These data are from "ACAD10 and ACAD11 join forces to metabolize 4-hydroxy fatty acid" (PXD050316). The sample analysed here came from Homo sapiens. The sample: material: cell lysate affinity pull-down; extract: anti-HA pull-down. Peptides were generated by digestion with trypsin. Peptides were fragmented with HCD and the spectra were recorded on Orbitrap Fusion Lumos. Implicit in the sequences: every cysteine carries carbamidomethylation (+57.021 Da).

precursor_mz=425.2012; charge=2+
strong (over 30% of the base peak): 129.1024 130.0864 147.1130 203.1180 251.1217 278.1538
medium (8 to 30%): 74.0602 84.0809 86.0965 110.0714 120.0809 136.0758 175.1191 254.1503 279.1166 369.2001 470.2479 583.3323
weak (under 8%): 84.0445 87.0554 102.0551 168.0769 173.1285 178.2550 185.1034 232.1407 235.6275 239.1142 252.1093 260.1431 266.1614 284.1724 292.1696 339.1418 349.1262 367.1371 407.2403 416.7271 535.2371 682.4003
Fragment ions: 147.1130 y1+ +K | 535.2371 y5+ | 129.1024 y1-H2O+ | 130.0864 y1-NH3+ | 87.0554 a1+ | 84.0809 Imm-K-NH3 | 86.0965 Imm-L/I
Match: NSLDDSAK (90%)
Mods: none
Theoretical neutral mass: 848.3876 Da
Precursor error: +0.3 ppm
Explained intensity: 34%
Backbone bonds with an ion: 2 of 7
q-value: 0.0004
Organism: Homo sapiens